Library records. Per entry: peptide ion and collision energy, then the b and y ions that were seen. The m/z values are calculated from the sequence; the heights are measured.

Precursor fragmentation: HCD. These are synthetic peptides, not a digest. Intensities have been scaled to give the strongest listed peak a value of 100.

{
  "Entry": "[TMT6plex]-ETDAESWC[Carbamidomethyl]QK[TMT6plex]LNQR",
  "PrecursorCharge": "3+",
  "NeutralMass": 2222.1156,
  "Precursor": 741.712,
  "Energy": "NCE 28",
  "ms2": {"175.119": [29, "y1"], "303.178": [6, "y2"], "359.213": [27, "b1"], "417.220": [12, "y3"], "444.285": [10, "y5(2+)"], "460.260": [6, "b2"], "508.314": [8, "y6(2+)"], "530.305": [12, "y4"], "575.287": [80, "b3"], "588.329": [9, "y7(2+)"], "646.325": [12, "b4"], "681.369": [16, "y8(2+)"], "724.885": [75, "y9(2+)"], "775.367": [35, "b5"], "824.925": [100, "y11(2+)"], "847.416": [31, "b10(2+)"], "862.399": [19, "b6"], "882.438": [6, "y12(2+)"], "903.958": [13, "b11(2+)"], "932.962": [27, "y13(2+)"], "960.980": [14, "b12(2+)"], "1025.009": [36, "b13(2+)"]}
}

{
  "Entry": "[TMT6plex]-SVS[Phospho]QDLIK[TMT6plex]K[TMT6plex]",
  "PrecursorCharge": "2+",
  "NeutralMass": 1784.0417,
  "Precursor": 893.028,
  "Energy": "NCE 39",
  "ms2": {"317.202": [100, "b1"], "376.276": [89, "y1"], "416.271": [42, "b2"], "480.355": [44, "y4(2+)"], "733.534": [77, "y2"], "846.618": [22, "y3"], "959.702": [65, "y4"], "1074.729": [15, "y5"], "1202.787": [8, "y6"]}
}

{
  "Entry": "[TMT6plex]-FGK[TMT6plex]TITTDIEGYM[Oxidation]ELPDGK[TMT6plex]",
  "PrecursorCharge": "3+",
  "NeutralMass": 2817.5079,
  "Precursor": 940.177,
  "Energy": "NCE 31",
  "ms2": {"323.192": [8, "y4(2+)"], "376.276": [4, "y1"], "377.239": [2, "b1"], "379.734": [2, "y5(2+)"], "433.297": [30, "y2"], "446.786": [1, "b4(2+)"], "503.328": [5, "b5(2+)"], "548.324": [4, "y3"], "553.852": [5, "b6(2+)"], "604.376": [3, "b7(2+)"], "645.377": [100, "y4"], "661.890": [47, "b8(2+)"], "718.432": [15, "b9(2+)"], "758.461": [13, "y5"], "782.953": [29, "b10(2+)"], "791.518": [1, "b3"], "811.464": [20, "b11(2+)"], "887.504": [12, "y6"], "892.995": [24, "b12(2+)"], "966.513": [17, "b13(2+)"], "1005.650": [3, "b5"], "1031.034": [43, "b14(2+)"], "1034.539": [7, "y7"], "1087.576": [36, "b15(2+)"], "1106.697": [2, "b6"], "1193.616": [5, "b17(2+)"], "1197.602": [2, "y8"], "1207.745": [1, "b7"], "1221.646": [1, "y18(2+)"], "1222.127": [2, "b18(2+)"], "1254.624": [7, "y9"], "1322.772": [5, "b8"], "1383.666": [3, "y10"], "1435.856": [3, "b9"], "1496.750": [2, "y11"], "1564.899": [5, "b10"], "1621.920": [2, "b11"], "1784.984": [1, "b12"]}
}

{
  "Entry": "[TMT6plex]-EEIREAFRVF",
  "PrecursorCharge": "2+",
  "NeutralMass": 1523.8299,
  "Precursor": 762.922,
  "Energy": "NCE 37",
  "ms2": {"166.086": [11, "y1"], "265.155": [4, "y2"], "359.213": [26, "b1"], "421.256": [7, "y3"], "479.264": [6, "b6(2+)"], "488.255": [44, "b2"], "519.298": [38, "y8(2+)"], "552.798": [9, "b7(2+)"], "568.324": [6, "y4"], "583.819": [34, "y9(2+)"], "601.339": [21, "b3"], "630.849": [100, "b8(2+)"], "639.361": [37, "y5"], "680.383": [37, "b9(2+)"], "757.441": [12, "b4"], "768.404": [28, "y6"], "886.483": [15, "b5"], "1037.589": [17, "y8"], "1104.589": [13, "b7"], "1166.632": [6, "y9"]}
}

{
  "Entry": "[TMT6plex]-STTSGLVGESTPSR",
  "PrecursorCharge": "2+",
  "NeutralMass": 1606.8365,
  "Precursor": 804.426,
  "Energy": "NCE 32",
  "ms2": {"175.119": [48, "y1"], "262.151": [2, "y2"], "317.202": [63, "b1"], "359.204": [47, "y3"], "418.250": [41, "b2"], "460.251": [18, "y4"], "519.298": [38, "b3"], "547.283": [98, "y5"], "606.330": [29, "b4"], "663.351": [41, "b5"], "676.326": [7, "y6"], "733.348": [53, "y7"], "776.435": [100, "b6"], "832.416": [36, "y8"], "875.504": [77, "b7"], "932.525": [22, "b8"], "945.500": [12, "y9"], "1002.521": [34, "y10"], "1061.568": [62, "b9"], "1089.553": [38, "y11"], "1148.600": [26, "b10"], "1190.601": [34, "y12"], "1249.647": [37, "b11"], "1291.649": [42, "y13"], "1433.732": [16, "b13"]}
}

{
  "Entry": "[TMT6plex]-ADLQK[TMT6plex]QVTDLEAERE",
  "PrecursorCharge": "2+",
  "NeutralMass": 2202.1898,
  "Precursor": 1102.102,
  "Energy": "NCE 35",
  "ms2": {"301.207": [12, "b1"], "304.162": [18, "y2"], "416.234": [50, "b2"], "433.204": [5, "y3"], "504.241": [35, "y4"], "529.318": [14, "b3"], "621.385": [3, "b7(2+)"], "633.284": [8, "y5"], "657.377": [14, "b4"], "671.908": [5, "b8(2+)"], "729.422": [29, "b9(2+)"], "746.368": [100, "y6"], "773.917": [7, "y11(2+)"], "785.964": [7, "b10(2+)"], "837.947": [4, "y12(2+)"], "850.485": [16, "b11(2+)"], "861.395": [9, "y7"], "886.004": [7, "b12(2+)"], "894.489": [44, "y13(2+)"], "950.525": [8, "b13(2+)"], "952.002": [4, "y14(2+)"], "962.443": [8, "y8"], "1028.576": [12, "b14(2+)"], "1061.511": [9, "y9"], "1142.693": [11, "b6"], "1189.570": [11, "y10"], "1241.762": [5, "b7"], "1457.836": [18, "b9"]}
}

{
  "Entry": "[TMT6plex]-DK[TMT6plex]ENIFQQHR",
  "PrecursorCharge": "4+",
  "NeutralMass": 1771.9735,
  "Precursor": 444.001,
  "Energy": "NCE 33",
  "ms2": {"156.593": [1, "y2(2+)"], "175.119": [9, "y1"], "312.178": [6, "y2"], "345.197": [1, "b1"], "351.731": [7, "b2(2+)"], "358.185": [2, "y5(2+)"], "416.252": [20, "b3(2+)"], "440.236": [14, "y3"], "473.274": [100, "b4(2+)"], "529.816": [37, "b5(2+)"], "568.295": [21, "y4"], "603.350": [8, "b6(2+)"], "667.379": [2, "b7(2+)"], "715.363": [9, "y5"]}
}

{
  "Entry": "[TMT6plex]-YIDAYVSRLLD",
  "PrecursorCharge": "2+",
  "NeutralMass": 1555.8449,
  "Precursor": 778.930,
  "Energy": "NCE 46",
  "ms2": {"247.129": [4, "y2"], "393.234": [40, "b1"], "506.318": [14, "b2"], "516.314": [4, "y4"], "599.327": [6, "b8(2+)"], "603.346": [7, "y5"], "621.345": [100, "b3"], "692.382": [85, "b4"], "855.445": [57, "b5"], "865.478": [3, "y7"], "936.515": [37, "y8"], "954.513": [12, "b6"], "1041.545": [8, "b7"], "1051.542": [5, "y9"], "1164.626": [3, "y10"]}
}

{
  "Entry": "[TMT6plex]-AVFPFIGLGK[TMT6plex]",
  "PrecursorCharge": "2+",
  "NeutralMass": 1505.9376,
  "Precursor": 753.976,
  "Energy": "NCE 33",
  "ms2": {"301.207": [43, "b1"], "376.276": [10, "y1"], "400.276": [84, "b2"], "433.297": [27, "y2"], "480.808": [6, "y7(2+)"], "546.381": [8, "y3"], "547.344": [100, "b3"], "554.342": [8, "y8(2+)"], "603.403": [46, "y4"], "644.397": [3, "b4"], "716.487": [16, "y5"], "791.465": [17, "b5"], "863.555": [8, "y6"], "904.549": [15, "b6"], "960.608": [86, "y7"], "961.571": [8, "b7"], "1074.655": [7, "b8"], "1107.676": [32, "y8"], "1131.676": [2, "b9"], "1206.745": [13, "y9"]}
}